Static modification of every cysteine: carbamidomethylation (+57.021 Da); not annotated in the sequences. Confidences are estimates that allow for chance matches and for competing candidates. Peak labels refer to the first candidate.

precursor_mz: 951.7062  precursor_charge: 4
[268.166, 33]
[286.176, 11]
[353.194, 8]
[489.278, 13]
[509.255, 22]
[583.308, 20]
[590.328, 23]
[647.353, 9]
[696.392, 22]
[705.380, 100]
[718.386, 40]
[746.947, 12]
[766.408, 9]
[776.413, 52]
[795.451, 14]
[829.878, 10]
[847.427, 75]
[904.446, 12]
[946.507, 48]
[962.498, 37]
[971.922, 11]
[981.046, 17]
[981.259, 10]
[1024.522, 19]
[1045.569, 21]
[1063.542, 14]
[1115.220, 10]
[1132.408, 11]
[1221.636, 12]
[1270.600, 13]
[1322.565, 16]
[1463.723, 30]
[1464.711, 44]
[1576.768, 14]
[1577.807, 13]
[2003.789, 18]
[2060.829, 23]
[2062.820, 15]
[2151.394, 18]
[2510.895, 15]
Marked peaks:
- 509.255: y5
- 705.380: y7
- 353.194: y7++
- 776.413: y8
- 962.498: y9
- 1063.542: y10
- 1463.723: y15
- 1464.711: y29++
- 286.176: b3
- 647.353: b6
- 268.166: b3-H2O
Putative IDs:
  VSVVDFNDDGTTSHVIFDAHAIGANSATWAPVSTSSK - 0.90
Modified residues: none; Elemental formula: C166H251N45O58; Calculated monoisotopic mass: 3802.8075 Da; Share of listed intensity explained: 39%; Protein match: Protein transport protein SEC13 (SEC13, Q5AEF2); Location: 128-164; Protein's organism: Candida albicans

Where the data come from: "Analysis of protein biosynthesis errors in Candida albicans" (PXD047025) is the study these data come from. The sample was sourced from Candida albicans. Sample details: strain: T0; genotype: wild type; material: cells; medium: YPD; time: exponential phase (OD 1.0-1.5). Digestion protease: trypsin. What were the spectra measured on? Q Exactive.